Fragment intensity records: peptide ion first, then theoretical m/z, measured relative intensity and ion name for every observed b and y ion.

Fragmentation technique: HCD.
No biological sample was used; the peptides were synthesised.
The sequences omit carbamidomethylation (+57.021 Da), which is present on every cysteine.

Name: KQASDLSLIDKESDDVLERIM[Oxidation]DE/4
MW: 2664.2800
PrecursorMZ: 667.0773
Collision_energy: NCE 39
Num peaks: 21
148.060 954 y1
257.161 159 b2
263.087 659 y2
328.198 182 b3
365.690 68 b7²⁺
410.123 204 y3
415.230 45 b4
530.257 613 b5
532.247 91 y13³⁺
643.341 477 b6
664.856 91 b12²⁺
679.308 431 y5
708.372 45 b13²⁺
730.373 568 b7
765.886 159 b14²⁺
808.351 999 y6
823.399 545 b15²⁺
843.457 477 b8
921.435 681 y7
956.541 409 b9
1071.568 341 b10

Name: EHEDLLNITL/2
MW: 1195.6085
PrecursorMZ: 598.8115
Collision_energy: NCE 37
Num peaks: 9
132.102 270 y1
233.150 769 y2
267.109 460 b2
396.151 210 b3
511.178 500 b4
624.262 999 b5
737.346 719 b6
851.389 729 b7
964.473 70 b8

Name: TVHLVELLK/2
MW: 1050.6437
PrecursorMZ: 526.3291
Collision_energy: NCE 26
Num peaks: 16
147.113 60 y1
201.123 50 b2
260.197 20 y2
338.182 120 b3
373.281 20 y3
426.271 999 y7²⁺
451.266 40 b4
475.805 50 y8²⁺
502.324 20 y4
550.335 20 b5
601.392 70 y5
679.377 30 b6
714.476 120 y6
792.461 40 b7
851.535 130 y7
905.545 20 b8

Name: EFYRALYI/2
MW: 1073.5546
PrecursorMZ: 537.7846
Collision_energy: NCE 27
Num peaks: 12
132.102 670 y1
277.118 63 b2
295.165 797 y2
334.164 25 b5²⁺
390.706 25 b6²⁺
596.283 63 b4
635.388 114 y5
667.320 139 b5
780.404 999 b6
798.451 480 y6
943.467 683 b7
945.519 51 y7

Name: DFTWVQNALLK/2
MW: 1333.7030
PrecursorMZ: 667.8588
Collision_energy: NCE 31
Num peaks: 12
147.113 330 y1
260.197 160 y2
263.103 410 b2
364.150 230 b3
373.281 130 y3
444.318 120 y4
558.361 190 y5
686.420 519 y6
785.488 999 y7
962.437 90 b8
971.567 410 y8
1072.615 290 y9

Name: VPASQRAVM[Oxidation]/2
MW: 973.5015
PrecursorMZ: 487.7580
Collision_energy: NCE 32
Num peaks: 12
166.053 340 y1
197.128 90 b2
265.122 30 y2
268.166 20 b3
355.701 70 b7²⁺
438.224 999 y8²⁺
492.260 40 y4
620.318 50 y5
707.350 460 y6
710.394 110 b7
778.388 579 y7
875.440 190 y8

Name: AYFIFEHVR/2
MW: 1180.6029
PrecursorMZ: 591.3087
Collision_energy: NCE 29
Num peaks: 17
175.119 130 y1
235.108 649 b2
274.187 90 y2
344.182 90 y5²⁺
382.176 569 b3
400.724 160 y6²⁺
411.246 180 y3
474.259 659 y7²⁺
495.260 70 b4
540.289 260 y4
555.790 180 y8²⁺
687.357 999 y5
800.441 529 y6
908.430 30 b7
947.510 519 y7
1007.499 10 b8
1110.573 10 y8

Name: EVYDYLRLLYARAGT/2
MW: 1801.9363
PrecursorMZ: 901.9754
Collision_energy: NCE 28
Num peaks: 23
229.118 50 b2
392.182 20 b3
404.225 30 y4
475.262 40 y5
507.209 30 b4
510.801 20 y9²⁺
567.343 20 y10²⁺
638.326 90 y6
648.875 999 y11²⁺
670.272 20 b5
706.388 50 y12²⁺
751.410 60 y7
778.417 170 b12²⁺
787.920 40 y13²⁺
813.936 50 b13²⁺
837.454 240 y14²⁺
842.446 100 b14²⁺
864.494 110 y8
939.457 50 b7
1052.541 20 b8
1165.625 50 b9
1328.688 40 b10
1399.726 20 b11

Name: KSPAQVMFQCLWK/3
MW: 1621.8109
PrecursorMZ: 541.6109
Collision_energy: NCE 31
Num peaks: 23
147.113 270 y1
216.134 30 b2
256.645 200 b5²⁺
306.179 100 b6²⁺
313.187 20 b3
333.192 300 y2
367.686 20 y5²⁺
371.699 20 b7²⁺
441.221 70 y6²⁺
446.276 90 y3
506.741 30 y7²⁺
512.283 679 b5
589.278 50 b10²⁺
606.307 380 y4
611.351 849 b6
734.365 390 y5
738.860 20 b12²⁺
742.392 260 b7
881.434 999 y6
889.460 40 b8
1012.474 370 y7
1017.519 20 b9
1111.543 80 y8

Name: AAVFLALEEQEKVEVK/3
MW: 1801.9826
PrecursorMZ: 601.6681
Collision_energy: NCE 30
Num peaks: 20
143.081 370 b2
147.113 290 y1
242.150 519 b3
246.181 300 y2
375.224 130 y3
389.218 40 b4
474.292 60 y4
559.290 240 y9²⁺
615.832 500 y10²⁺
651.351 939 y11²⁺
707.893 919 y12²⁺
731.430 70 y6
781.427 999 y13²⁺
830.961 310 y14²⁺
859.488 120 y7
866.480 40 y15²⁺
988.531 230 y8
1117.573 260 y9
1230.658 70 y10
1301.695 60 y11

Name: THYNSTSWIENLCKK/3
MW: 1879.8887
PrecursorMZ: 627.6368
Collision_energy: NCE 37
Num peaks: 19
147.113 110 y1
239.114 999 b2
275.208 210 y2
396.208 30 y6²⁺
402.177 350 b3
435.238 569 y3
452.750 70 y7²⁺
516.220 180 b4
545.789 20 y8²⁺
548.323 210 y4
603.252 190 b5
662.365 460 y5
704.300 110 b6
791.408 889 y6
904.492 589 y7
977.411 140 b8
1090.571 150 y8
1177.603 140 y9
1365.683 30 y11

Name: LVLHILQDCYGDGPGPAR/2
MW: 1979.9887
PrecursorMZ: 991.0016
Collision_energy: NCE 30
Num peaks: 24
175.119 60 y1
213.160 130 b2
326.244 30 b3
343.209 30 y3
463.303 609 b4
497.283 70 y5
554.305 999 y6
576.387 350 b5
669.331 20 y7
689.471 120 b6
726.353 80 y8
817.529 40 b7
828.383 220 y15²⁺
884.925 90 y16²⁺
889.416 50 y9
932.556 40 b8
1049.447 230 y10
1092.587 20 b9
1164.474 180 y11
1292.532 210 y12
1405.616 500 y13
1427.699 60 b12
1518.701 200 y14
1655.760 30 y15

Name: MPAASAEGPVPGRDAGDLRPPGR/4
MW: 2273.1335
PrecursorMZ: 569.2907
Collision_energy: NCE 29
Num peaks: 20
175.119 10 y1
229.101 40 b2
300.138 110 b3
348.219 999 y6²⁺
371.175 40 b4
426.246 50 y4
455.244 20 y13³⁺
469.762 90 y9²⁺
520.618 20 y15³⁺
529.244 10 b6
539.625 180 y16³⁺
582.640 110 y17³⁺
606.319 140 y18³⁺
635.329 380 y19³⁺
659.008 430 y20³⁺
682.687 599 y21³⁺
715.038 559 y22³⁺
790.362 80 b17²⁺
808.934 30 y16²⁺
911.429 20 b10